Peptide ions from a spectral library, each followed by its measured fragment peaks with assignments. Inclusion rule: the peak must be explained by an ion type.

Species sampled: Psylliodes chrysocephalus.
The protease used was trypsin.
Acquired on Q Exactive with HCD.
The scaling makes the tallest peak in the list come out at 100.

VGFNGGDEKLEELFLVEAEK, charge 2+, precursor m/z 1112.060
258.144 20 y(2)-H2O
276.154 26 y(2)
347.193 68 y(3)
458.222 22 y(4)-H2O
476.235 100 y(4)
575.303 48 y(5)
647.280 28 b(7)
688.389 36 y(6)
694.834 22 b(13)(2+)
768.370 38 b(14)(2+)
779.908 20 y(13)-H2O(2+)
824.914 24 b(15)(2+)
835.456 32 y(7)
837.427 31 y(14)-H2O(2+)
874.448 13 b(16)(2+)
903.467 20 y(16)(2+)
904.414 22 b(9)
948.543 19 y(8)
960.483 36 y(17)(2+)
999.487 13 b(10)-H2O
1017.499 26 b(10)
1034.021 34 y(18)(2+)
1062.521 32 y(19)(2+)
1077.577 19 y(9)
1103.063 27 precursor-H2O(2+)
1103.554 71 precursor-NH3(2+)
1146.535 19 b(11)
1206.622 35 y(10)
1275.593 15 b(12)
1319.710 44 y(11)
1388.663 20 b(13)
1447.806 19 y(12)
1535.734 24 b(14)
1558.813 31 y(13)-H2O
1576.841 26 y(13)
1648.832 26 b(15)
1673.846 17 y(14)-H2O
1747.899 24 b(16)
1748.877 23 y(15)
1805.907 15 y(16)
1876.937 16 b(17)
How sure: 99%

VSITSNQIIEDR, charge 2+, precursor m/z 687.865
159.113 15 a(2)
175.119 30 y(1)
187.108 35 b(2)
282.181 38 b(3)-H2O
284.160 9 int SIT-H2O
290.146 17 y(2)
302.171 11 int SIT
356.221 8 int IIE
401.238 13 b(4)
419.187 35 y(3)
532.272 41 y(4)
538.267 11 y(9)(2+)
645.356 30 y(5)
773.413 15 y(6)
887.458 31 y(7)
974.489 72 y(8)
1075.536 100 y(9)
1188.625 15 y(10)
1275.659 14 y(11)
How sure: 99%

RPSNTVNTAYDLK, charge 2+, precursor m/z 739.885
129.102 45 y(1)-H2O
130.086 29 y(1)-NH3
136.076 23 Imm-Y
147.113 56 y(1)
242.186 12 y(2)-H2O
243.169 5 y(2)-NH3
260.196 94 y(2)
279.097 4 int YD
350.131 4 int AYD
375.223 8 y(3)
426.721 15 b(8)-H2O(2+)
435.725 13 b(8)(2+)
462.238 16 y(8)(2+)
471.246 8 b(9)(2+)
538.287 5 y(4)
609.325 4 y(5)
610.284 13 b(11)(2+)
655.350 7 b(6)
730.878 28 precursor-H2O(2+)
731.370 38 precursor-NH3(2+)
769.386 4 b(7)
870.439 6 b(8)
941.476 24 b(9)
1104.550 6 b(10)
1202.538 6 b(11)-NH3
1219.569 100 b(11)
1332.647 20 b(12)
How sure: 99%